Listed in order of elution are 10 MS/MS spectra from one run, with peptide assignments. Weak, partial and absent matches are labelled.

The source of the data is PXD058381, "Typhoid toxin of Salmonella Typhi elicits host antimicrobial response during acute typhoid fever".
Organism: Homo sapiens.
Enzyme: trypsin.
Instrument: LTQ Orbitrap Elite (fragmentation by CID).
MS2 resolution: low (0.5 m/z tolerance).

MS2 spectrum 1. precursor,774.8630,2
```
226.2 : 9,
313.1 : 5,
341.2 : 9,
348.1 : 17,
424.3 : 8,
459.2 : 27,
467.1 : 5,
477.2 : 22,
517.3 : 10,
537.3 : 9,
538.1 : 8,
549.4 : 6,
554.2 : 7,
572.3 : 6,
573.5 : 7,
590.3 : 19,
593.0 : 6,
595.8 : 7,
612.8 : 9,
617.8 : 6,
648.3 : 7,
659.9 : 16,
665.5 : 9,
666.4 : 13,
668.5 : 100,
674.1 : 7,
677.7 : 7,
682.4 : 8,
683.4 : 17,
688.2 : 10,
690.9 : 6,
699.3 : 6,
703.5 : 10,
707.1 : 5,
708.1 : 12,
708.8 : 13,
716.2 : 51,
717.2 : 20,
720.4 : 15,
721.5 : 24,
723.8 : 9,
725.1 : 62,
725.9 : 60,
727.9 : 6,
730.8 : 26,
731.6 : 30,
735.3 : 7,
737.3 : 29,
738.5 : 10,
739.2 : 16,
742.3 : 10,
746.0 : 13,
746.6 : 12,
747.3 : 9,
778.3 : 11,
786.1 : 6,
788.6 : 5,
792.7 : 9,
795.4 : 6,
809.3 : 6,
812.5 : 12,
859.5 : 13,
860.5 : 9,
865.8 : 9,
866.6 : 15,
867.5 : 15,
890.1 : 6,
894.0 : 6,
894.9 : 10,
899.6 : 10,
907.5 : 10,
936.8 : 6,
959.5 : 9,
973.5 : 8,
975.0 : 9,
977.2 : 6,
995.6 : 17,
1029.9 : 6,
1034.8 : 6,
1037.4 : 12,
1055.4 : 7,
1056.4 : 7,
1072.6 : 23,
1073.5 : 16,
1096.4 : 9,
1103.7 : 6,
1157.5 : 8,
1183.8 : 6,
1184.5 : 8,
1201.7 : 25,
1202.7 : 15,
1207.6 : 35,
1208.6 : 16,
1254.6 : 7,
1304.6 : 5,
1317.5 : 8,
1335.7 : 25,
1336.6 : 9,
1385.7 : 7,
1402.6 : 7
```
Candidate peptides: unidentified
Precursor neutral mass: 1547.711 Da

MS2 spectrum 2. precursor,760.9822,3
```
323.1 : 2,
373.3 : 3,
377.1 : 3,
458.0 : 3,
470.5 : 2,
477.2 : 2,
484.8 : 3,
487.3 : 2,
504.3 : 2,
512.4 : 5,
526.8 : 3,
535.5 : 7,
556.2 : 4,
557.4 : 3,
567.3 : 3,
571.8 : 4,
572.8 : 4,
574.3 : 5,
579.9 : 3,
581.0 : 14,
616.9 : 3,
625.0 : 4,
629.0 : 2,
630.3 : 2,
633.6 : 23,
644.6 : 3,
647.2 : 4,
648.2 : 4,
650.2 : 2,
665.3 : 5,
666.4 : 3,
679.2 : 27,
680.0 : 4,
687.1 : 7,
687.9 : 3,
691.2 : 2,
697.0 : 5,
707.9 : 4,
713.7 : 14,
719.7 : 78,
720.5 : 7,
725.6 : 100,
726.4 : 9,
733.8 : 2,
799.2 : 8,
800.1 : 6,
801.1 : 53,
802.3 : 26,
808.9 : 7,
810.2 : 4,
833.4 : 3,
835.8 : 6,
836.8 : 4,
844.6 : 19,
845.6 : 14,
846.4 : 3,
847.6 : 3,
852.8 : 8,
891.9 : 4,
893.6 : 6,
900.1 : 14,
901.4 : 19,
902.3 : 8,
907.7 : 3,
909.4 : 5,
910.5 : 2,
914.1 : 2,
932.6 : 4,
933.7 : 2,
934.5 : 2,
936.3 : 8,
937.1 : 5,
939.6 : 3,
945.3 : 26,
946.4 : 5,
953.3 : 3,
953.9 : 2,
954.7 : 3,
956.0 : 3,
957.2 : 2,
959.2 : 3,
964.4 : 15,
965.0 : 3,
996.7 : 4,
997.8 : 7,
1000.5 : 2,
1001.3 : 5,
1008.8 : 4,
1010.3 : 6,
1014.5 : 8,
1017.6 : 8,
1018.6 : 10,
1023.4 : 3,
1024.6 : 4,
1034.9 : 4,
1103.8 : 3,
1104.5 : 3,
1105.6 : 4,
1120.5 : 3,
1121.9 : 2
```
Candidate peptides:
#1 SC(+57.02)ESNSPFP(+15.99)VHPGTAEC(+57.02)C(+57.02)TK [0.30]
#2 SC(+57.02)ESNSP(+15.99)FPVHPGTAEC(+57.02)C(+57.02)TK [0.30]
The peaks do not settle the modification site.
Precursor neutral mass: 2279.925 Da
Annotated peaks (top candidate):
377.1  b3
581.0  y10++
665.3  b6
679.2  y5-H2O
680.0  y5-H2O M+1
852.8  y15++
1017.6  y18++ or b18++
1023.4  y9

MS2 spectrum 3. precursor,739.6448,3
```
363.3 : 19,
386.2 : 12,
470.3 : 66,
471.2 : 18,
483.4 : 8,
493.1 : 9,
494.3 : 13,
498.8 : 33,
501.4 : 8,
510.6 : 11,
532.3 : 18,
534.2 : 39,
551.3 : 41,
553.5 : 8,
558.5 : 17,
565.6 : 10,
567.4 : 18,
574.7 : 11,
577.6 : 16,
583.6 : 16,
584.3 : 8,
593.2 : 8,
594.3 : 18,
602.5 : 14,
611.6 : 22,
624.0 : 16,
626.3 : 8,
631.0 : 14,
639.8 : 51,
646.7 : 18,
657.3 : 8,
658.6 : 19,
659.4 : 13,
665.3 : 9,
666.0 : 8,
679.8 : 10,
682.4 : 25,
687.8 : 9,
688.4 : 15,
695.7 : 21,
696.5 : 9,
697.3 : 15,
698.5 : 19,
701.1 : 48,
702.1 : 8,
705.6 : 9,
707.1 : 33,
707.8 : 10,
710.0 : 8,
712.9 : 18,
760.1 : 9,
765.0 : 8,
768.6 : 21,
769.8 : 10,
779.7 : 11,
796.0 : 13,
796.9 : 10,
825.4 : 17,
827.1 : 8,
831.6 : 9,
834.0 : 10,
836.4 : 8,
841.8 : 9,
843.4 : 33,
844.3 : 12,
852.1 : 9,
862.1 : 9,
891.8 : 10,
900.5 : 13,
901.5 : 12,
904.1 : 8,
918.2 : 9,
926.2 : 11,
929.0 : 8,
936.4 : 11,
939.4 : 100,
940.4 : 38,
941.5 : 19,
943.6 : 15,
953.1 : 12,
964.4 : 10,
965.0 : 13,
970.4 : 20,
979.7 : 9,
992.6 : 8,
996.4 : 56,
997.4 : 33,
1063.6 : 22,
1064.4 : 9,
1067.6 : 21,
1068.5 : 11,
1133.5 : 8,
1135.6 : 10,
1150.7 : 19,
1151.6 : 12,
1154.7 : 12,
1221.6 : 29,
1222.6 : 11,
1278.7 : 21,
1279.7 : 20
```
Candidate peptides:
#1 KED(-18.01)SC(+57.02)QLGYSAGPC(+57.02)MGMTSR [0.50]
#2 KEDS(-18.01)C(+57.02)QLGYSAGPC(+57.02)MGMTSR [0.25]
#3 KE(-18.01)DSC(+57.02)QLGYSAGPC(+57.02)MGMTSR [0.15]
The peaks do not settle the modification site.
Source protein: Protein AMBP (AMBP, P02760)
Precursor neutral mass: 2215.913 Da
Annotated peaks (top candidate):
363.3  y3
470.3  y8++
494.3  y4
498.8  y9++
532.3  b9++
534.2  y10++
551.3  y5
584.3  b5-H2O
611.6  b11++
639.8  b12++
665.3  y6-NH3
682.4  y6
768.6  b14++
834.0  b15++
843.4  b7
844.3  b7 M+1
900.5  b8
939.4  y8
940.4  y8 M+1
996.4  y9
997.4  y9 M+1
1063.6  b9
1150.7  b10
1151.6  b10 M+1
1154.7  y11
1221.6  b11
1222.6  b11 M+1
1278.7  b12
1279.7  b12 M+1

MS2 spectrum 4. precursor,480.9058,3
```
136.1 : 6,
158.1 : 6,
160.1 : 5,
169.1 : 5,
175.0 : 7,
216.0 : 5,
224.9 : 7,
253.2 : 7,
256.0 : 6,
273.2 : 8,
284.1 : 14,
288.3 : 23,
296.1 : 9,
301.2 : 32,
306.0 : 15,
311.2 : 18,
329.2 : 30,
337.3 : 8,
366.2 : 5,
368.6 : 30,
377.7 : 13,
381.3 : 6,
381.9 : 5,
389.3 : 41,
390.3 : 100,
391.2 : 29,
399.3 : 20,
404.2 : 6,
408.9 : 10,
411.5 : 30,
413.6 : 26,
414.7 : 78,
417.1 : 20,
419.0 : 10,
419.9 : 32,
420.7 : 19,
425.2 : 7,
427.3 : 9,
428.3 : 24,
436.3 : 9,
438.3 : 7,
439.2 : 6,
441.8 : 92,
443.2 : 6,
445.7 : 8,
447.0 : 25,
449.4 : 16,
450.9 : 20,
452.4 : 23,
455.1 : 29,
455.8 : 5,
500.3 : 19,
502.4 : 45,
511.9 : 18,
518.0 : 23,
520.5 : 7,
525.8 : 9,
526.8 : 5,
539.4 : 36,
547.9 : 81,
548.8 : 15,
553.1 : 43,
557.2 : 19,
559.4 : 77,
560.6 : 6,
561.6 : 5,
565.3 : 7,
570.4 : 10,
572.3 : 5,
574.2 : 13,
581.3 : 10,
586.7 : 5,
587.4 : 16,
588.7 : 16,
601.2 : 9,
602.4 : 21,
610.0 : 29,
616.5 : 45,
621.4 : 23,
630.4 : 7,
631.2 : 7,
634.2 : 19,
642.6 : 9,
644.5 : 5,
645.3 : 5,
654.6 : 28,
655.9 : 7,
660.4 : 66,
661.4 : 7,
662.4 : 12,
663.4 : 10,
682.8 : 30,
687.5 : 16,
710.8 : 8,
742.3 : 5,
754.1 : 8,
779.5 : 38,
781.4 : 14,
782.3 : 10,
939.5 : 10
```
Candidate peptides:
#1 (+27.99)-YHWEHTGLTLR [0.80]
Precursor neutral mass: 1439.696 Da
Annotated peaks:
136.1  Y immonium
158.1  y1-NH3
288.3  y2
301.2  a2
311.2  b2-H2O
329.2  b2
389.3  y3
399.3  y7++
441.8  b6++
502.4  y4
518.0  b8-H2O++
559.4  y5
560.6  y5 M+1
634.2  b10++
660.4  y6
661.4  y6 M+1
781.4  b5
939.5  b7

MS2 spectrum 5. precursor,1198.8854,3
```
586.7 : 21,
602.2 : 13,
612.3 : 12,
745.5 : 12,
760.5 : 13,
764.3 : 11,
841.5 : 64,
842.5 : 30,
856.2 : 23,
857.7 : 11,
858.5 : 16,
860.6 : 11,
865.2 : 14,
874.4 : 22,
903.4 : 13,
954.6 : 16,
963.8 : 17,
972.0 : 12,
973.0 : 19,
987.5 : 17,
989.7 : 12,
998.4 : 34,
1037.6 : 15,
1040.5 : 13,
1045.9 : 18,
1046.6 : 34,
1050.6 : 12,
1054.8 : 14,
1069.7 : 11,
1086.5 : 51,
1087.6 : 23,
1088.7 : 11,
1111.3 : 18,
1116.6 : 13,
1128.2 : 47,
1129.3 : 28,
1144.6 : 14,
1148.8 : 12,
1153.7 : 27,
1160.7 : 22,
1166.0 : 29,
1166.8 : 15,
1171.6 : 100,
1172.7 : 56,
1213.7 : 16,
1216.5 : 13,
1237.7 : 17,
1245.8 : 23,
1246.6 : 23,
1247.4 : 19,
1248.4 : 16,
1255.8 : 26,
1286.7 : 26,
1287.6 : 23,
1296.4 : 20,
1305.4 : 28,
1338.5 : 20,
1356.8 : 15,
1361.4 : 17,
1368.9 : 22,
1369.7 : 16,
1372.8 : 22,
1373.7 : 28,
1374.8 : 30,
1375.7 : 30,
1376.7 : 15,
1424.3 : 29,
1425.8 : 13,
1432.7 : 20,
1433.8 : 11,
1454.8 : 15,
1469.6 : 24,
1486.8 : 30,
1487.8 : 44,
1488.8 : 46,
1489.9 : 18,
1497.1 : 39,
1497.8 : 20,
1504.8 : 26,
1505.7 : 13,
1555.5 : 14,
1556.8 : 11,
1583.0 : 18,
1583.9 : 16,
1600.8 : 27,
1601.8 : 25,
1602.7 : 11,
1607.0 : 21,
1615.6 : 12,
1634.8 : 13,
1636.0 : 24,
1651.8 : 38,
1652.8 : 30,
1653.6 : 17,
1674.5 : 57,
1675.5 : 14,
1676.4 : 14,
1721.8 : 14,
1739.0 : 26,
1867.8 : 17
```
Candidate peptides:
#1 VLNC(+57.02)DKQEVC(+57.02)EEFSQQLNSN(+0.98)GC(+57.02)ITQQVHTK [0.95]
Modified residues: carbamidomethylation on C4, carbamidomethylation on C10, deamidation on N20 and carbamidomethylation on C22
Calculated mass: 3593.6185 Da
Backbone bonds with an ion: 16 of 29
Source protein: Pregnancy zone protein (PZP, P20742)
Precursor neutral mass: 3593.634 Da
Annotated peaks:
602.2  b5
612.3  y5
841.5  y7
842.5  y7 M+1
858.5  b7
865.2  y15++
954.6  y8
987.5  b8
998.4  b16++
1086.5  b9
1087.6  b9 M+1
1128.2  y28+++
1171.6  y10
1172.7  y10 M+1
1286.7  y11
1287.6  y11 M+1
1373.7  y12
1374.8  y12 M+1
1487.8  y13
1497.1  y25++
1600.8  y14
1601.8  y14 M+1
1634.8  y27++ or b13-NH3
1651.8  b13
1652.8  b13 M+1
1674.5  b28++
1721.8  b14-NH3

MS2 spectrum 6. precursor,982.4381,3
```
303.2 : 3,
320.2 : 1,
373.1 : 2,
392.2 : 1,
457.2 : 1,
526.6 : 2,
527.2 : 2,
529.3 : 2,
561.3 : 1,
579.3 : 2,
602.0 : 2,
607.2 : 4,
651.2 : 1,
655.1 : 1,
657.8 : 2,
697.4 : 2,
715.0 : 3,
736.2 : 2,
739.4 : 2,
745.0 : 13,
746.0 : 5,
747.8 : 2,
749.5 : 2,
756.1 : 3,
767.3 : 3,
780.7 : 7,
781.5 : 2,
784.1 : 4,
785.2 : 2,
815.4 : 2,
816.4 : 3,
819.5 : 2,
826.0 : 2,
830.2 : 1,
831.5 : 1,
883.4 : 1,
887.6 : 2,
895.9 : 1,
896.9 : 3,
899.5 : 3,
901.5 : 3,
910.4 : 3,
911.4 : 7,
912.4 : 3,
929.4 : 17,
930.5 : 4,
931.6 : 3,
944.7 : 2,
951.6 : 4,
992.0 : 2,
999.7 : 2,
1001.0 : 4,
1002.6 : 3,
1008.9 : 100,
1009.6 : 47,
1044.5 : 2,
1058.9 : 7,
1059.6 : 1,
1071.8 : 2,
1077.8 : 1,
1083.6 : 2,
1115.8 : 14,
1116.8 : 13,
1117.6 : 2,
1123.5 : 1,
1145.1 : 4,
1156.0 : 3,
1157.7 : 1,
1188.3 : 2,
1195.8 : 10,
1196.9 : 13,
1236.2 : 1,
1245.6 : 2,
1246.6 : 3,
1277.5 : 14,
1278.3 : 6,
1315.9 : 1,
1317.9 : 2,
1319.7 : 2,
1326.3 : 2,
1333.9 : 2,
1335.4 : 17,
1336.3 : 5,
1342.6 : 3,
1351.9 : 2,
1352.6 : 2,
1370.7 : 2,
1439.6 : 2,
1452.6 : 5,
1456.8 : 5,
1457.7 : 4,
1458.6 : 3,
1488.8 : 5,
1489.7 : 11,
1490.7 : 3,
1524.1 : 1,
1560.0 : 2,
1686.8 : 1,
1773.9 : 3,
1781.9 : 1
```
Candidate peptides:
#1 LYDYC(+57.02)DVPQC(+57.02)AAPSFDC(+57.02)GKPQVEPK via the M+1 peak [0.50]
#2 LYDYC(+57.02)DVPQ(+0.98)C(+57.02)AAPSFDC(+57.02)GKPQVEPK [0.30]
The extra dalton could be deamidation or an isotope peak.
Precursor neutral mass: 2944.292 Da (M+1 peak)
Annotated peaks (top candidate):
579.3  y10++
745.0  y13++
780.7  y14++
911.4  b7-H2O
912.4  b7-H2O M+1
929.4  b7
930.5  b7 M+1
1008.9  y18++
1115.8  y20++ or b19-H2O++
1195.8  y21++
1277.5  y22++
1439.6  b12-NH3
1456.8  b12
1457.7  b12 M+1
1488.8  y13
1773.9  y16-NH3

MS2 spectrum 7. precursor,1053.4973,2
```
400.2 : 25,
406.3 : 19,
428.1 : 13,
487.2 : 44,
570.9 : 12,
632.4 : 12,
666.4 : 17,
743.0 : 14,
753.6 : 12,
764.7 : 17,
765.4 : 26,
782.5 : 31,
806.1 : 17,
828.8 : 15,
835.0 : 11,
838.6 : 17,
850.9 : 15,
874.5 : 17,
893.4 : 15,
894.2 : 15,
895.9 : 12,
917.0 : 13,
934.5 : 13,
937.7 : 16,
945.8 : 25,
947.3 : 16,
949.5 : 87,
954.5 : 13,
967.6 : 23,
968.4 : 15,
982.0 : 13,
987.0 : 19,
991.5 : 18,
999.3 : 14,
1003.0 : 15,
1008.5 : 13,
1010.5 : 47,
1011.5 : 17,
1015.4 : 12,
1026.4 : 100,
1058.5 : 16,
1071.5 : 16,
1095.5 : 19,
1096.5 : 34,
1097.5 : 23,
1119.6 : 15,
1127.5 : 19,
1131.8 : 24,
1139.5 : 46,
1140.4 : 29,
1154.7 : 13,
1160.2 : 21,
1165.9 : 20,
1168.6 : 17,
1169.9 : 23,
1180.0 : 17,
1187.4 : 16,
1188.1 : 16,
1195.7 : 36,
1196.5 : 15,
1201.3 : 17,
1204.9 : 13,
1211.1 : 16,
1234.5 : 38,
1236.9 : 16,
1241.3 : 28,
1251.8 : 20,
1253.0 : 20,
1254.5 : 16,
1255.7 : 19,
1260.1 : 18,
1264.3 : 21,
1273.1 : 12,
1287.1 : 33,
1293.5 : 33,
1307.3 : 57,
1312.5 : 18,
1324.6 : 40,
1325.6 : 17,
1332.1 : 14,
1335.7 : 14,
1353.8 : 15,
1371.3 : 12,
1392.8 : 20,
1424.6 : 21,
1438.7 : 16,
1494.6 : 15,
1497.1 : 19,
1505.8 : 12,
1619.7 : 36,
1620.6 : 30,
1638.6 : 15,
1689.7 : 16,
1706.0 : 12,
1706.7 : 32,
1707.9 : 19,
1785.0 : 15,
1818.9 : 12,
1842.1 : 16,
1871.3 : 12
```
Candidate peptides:
#1 TYYIAAVEVEW(+15.99)DYSPQR [0.70]
Precursor neutral mass: 2104.980 Da
Annotated peaks:
400.2  y3
428.1  b3
487.2  y4
632.4  y5-H2O
765.4  y6
782.5  b7
893.4  b8-H2O
967.6  y7
968.4  y7 M+1
1003.0  y16++
1010.5  b9
1011.5  b9 M+1
1096.5  y8
1097.5  y8 M+1
1139.5  b10
1140.4  b10 M+1
1195.7  y9
1196.5  y9 M+1
1324.6  y10
1325.6  y10 M+1
1438.7  b12-H2O
1494.6  y12
1619.7  b13
1620.6  b13 M+1
1706.7  b14
1707.9  b14 M+1

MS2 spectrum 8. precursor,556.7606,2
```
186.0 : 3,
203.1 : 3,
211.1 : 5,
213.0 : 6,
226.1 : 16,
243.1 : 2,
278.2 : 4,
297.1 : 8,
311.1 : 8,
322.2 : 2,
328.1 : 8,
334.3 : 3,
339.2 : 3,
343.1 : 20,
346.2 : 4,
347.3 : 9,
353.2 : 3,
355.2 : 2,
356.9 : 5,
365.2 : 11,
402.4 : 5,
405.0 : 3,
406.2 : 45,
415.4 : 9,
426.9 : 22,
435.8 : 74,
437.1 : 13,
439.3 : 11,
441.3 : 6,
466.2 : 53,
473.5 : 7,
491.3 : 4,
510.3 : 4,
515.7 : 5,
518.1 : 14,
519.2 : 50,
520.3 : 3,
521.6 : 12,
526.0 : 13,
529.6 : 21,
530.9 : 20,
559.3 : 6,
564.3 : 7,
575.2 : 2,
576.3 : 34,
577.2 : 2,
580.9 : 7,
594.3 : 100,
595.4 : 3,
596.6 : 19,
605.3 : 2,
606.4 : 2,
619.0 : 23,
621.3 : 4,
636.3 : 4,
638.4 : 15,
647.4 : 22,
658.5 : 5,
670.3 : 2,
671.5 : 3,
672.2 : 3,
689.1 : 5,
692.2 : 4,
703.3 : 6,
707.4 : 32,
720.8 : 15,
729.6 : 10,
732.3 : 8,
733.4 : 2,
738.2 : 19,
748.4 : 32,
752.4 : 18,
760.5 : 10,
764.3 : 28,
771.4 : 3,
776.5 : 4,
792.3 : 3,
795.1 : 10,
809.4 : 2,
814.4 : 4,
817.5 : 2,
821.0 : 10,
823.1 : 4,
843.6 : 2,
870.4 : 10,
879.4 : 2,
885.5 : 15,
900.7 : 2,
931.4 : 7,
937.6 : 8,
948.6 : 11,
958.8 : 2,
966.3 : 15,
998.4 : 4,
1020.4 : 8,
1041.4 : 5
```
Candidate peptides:
#1 C(+39.99)VYLQTSMK [0.75]
Precursor neutral mass: 1111.507 Da
Annotated peaks:
243.1  b2
278.2  y2
365.2  y3
406.2  b3
426.9  y7-H2O++
435.8  y7++
466.2  y4
519.2  b4
520.3  b4 M+1
594.3  y5
595.4  y5 M+1
647.4  b5
707.4  y6
748.4  b6
870.4  y7
966.3  b8

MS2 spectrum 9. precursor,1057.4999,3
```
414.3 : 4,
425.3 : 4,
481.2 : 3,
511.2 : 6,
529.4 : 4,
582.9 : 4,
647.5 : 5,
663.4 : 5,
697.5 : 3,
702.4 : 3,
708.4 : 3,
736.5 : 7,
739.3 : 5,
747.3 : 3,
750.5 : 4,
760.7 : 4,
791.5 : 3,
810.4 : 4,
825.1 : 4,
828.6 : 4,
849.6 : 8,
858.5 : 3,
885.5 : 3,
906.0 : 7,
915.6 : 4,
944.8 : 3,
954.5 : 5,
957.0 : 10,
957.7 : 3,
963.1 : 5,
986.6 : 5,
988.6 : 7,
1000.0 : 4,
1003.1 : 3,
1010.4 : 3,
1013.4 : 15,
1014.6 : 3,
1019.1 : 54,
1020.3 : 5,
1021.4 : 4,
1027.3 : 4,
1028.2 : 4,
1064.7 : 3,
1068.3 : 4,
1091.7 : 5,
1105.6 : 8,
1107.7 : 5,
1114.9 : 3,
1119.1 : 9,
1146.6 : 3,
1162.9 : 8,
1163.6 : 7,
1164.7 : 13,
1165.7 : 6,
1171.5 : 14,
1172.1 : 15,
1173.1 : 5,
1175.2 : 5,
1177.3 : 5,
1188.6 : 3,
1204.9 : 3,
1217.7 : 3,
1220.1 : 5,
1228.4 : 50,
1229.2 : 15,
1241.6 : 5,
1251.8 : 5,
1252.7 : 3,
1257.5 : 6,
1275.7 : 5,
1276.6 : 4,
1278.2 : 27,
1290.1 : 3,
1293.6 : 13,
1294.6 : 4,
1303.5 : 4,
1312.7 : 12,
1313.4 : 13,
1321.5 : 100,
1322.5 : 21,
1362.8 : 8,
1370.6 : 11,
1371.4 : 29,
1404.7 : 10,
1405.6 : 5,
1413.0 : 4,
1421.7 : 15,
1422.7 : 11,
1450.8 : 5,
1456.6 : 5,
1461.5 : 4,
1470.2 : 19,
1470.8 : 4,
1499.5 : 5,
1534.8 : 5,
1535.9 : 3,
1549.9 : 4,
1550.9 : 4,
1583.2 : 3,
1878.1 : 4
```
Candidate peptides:
#1 DGEKVSVLC(+57.02)QENYLIQEGEEITC(+57.02)KDGR via the M+1 peak [0.80]
Precursor neutral mass: 3169.478 Da (M+1 peak)
Annotated peaks:
529.4  b5
697.5  b7-H2O
736.5  y6
828.6  b8
849.6  y7
906.0  y15++
957.0  y24+++
963.1  y16++
988.6  b9
1019.1  y26+++
1091.7  y18++
1107.7  y9
1146.6  y10-H2O
1164.7  y10
1165.7  y10 M+1
1171.5  y19++
1228.4  y20++
1275.7  y11-H2O
1293.6  y11
1294.6  y11 M+1
1321.5  y22++
1370.6  y23++
1404.7  y12-NH3
1405.6  y12-NH3 M+1
1421.7  y12
1422.7  y12 M+1
1470.2  b25++
1499.5  y25++
1534.8  y13
1535.9  y13 M+1

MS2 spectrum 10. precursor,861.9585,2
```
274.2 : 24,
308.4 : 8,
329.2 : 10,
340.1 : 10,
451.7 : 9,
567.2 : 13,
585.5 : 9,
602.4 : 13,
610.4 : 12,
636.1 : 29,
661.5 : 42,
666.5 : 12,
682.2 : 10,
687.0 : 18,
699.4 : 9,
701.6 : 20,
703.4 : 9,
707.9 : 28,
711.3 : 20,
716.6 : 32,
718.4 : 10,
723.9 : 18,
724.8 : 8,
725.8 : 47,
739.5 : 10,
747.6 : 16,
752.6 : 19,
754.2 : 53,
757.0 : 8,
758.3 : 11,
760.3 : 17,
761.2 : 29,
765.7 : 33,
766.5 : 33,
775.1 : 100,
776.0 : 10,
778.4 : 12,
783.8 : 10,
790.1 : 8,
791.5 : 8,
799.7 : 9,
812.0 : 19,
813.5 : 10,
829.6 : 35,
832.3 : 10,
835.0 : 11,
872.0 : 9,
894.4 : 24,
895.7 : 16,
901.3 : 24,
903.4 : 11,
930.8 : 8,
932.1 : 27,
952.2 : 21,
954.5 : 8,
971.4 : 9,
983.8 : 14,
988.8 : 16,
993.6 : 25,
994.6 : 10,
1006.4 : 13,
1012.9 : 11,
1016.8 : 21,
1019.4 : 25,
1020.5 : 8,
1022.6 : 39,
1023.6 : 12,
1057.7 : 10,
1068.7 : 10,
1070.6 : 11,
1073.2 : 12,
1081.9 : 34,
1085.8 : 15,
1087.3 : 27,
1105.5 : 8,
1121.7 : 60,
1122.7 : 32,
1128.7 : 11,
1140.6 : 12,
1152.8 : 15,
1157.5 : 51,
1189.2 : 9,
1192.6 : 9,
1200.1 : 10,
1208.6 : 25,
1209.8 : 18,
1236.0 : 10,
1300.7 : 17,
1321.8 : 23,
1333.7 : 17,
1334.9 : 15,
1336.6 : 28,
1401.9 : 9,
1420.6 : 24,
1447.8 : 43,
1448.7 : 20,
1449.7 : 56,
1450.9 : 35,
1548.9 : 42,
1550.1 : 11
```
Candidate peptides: no peptide assigned
Precursor neutral mass: 1721.902 Da